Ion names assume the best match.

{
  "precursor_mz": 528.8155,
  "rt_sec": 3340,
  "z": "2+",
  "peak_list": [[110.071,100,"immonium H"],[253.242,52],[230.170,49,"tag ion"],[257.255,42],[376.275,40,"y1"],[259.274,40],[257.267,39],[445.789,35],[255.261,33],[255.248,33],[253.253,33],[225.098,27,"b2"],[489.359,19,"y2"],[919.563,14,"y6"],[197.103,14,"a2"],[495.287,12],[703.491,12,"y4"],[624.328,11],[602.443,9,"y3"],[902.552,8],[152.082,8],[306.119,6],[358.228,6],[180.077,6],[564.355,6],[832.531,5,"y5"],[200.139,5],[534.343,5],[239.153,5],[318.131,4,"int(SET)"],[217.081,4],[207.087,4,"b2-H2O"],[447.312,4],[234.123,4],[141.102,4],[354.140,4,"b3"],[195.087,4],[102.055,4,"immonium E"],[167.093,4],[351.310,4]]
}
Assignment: HSETLLK[+229.1629]
Probability: 99%
Cleavages seen: 6 of 6 | Neutral mass: 1055.616 Da | Order not shown by the fragments: none

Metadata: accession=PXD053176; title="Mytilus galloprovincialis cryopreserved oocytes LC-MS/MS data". Organism of origin: Mytilus galloprovincialis. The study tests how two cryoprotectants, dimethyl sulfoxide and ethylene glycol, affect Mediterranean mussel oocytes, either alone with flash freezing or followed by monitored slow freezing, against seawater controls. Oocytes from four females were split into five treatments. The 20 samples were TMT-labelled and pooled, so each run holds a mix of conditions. Sample conditions: material: oocytes; multiplexed conditions: seawater control, DMSO 1.5 M, ethylene glycol 1.5 M, each cryoprotectant with flash freezing or monitored slow freezing; fraction: 3. Digested with trypsin. Instrument | LTQ Orbitrap Elite.